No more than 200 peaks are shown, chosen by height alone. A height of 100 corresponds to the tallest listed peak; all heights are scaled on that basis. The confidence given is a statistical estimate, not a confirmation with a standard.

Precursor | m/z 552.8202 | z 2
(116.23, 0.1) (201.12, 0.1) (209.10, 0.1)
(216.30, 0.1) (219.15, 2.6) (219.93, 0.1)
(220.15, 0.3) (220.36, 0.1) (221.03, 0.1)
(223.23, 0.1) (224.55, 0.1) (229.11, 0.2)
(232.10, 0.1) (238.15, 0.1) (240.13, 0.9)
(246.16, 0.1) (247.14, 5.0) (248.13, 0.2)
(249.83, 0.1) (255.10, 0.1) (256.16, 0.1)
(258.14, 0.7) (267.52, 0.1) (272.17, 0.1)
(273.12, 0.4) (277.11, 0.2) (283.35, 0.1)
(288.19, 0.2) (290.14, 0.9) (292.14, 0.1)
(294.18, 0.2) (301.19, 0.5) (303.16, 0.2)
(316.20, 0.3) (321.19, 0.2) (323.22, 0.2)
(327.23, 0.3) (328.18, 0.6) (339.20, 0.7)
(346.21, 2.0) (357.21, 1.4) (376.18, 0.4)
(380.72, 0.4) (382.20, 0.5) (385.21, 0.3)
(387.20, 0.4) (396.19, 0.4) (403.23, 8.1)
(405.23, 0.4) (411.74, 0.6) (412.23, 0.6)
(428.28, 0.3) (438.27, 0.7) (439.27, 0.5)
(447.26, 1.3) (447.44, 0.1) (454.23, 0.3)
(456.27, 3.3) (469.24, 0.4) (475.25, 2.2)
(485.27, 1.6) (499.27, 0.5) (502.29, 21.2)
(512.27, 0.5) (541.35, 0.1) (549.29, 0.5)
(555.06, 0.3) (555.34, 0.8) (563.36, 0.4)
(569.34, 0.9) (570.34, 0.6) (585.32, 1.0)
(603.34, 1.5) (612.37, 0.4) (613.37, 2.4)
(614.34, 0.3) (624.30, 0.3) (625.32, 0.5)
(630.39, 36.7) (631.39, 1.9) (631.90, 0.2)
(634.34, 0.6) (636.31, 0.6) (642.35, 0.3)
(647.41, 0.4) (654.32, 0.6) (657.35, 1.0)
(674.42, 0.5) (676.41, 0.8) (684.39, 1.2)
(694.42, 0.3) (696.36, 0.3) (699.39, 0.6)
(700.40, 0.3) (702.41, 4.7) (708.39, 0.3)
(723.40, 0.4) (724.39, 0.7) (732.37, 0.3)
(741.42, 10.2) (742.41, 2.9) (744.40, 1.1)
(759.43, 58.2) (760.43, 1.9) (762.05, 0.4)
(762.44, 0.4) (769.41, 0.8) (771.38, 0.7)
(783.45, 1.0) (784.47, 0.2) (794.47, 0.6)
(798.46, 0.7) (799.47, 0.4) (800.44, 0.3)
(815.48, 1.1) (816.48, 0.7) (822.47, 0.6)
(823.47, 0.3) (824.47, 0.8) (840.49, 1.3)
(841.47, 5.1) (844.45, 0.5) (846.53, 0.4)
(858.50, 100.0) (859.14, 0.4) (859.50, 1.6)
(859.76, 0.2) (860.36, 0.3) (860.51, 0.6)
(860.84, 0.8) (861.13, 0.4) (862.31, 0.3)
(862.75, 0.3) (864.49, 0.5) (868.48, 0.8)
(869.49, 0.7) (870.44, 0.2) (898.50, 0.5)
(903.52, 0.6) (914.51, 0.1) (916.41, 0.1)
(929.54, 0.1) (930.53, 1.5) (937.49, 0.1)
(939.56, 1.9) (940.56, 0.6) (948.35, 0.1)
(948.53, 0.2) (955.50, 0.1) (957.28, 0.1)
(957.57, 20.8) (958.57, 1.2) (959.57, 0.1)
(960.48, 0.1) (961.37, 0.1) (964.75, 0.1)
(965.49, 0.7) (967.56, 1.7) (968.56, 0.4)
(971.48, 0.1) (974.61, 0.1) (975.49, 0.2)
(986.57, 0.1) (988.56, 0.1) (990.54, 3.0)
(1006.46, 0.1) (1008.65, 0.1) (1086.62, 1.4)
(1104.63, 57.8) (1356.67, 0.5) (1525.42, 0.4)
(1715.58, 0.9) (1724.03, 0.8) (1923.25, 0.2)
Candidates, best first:
- FVVEKVLDR [almost certain, 99%]
PTMs: none
Elemental formula: C51H85N13O14
Precursor mass error: -7.3 ppm
Cleavages seen: 8 of 8
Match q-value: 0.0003
Measured neutral mass: 1103.626 Da
Residues whose order the peaks leave open: none
Marked peaks: y2 at 290.14 | y3 at 403.23 | y4 at 502.29 | y5 at 630.39 | y6 at 759.43 | y7 at 858.50 | y8 at 957.57 | b2 at 247.14 | b3 at 346.21 | b4 at 475.25 | b5 at 603.34 | b6 at 702.41 | b8 at 930.53 | y2-NH3 at 273.12 | y3-H2O at 385.21 | y4-NH3 at 485.27 | y5-H2O at 612.37 | y5-NH3 at 613.37 | y6-H2O at 741.42 | y6-NH3 at 742.41 | y7-H2O at 840.49 | y7-NH3 at 841.47 | y8-H2O at 939.56 | b7-NH3 at 798.46 | a2 at 219.15 | a4 at 447.26 | a6 at 674.42 | prec at 1104.63 | VE-CO internal at 201.12 | VE internal at 229.11 | EK-H2O internal at 240.13 | EK internal at 258.14 | VVE internal at 328.18 | VEK-H2O internal at 339.20 | VEK internal at 357.21 | VVEK internal at 456.27 | a2 isotope at 220.15 | y5 isotope at 631.39 | y6 isotope at 760.43 | b7-NH3 isotope at 799.47 | y7 isotope at 859.50 | y7 2nd isotope at 860.51 | y8-H2O isotope at 940.56 | y8 isotope at 958.57 | y8 2nd isotope at 959.57

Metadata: Taxon: Homo sapiens. The peptides were analyzed without enzymatic digestion. MS used: Bruker Daltonics timsTOF series.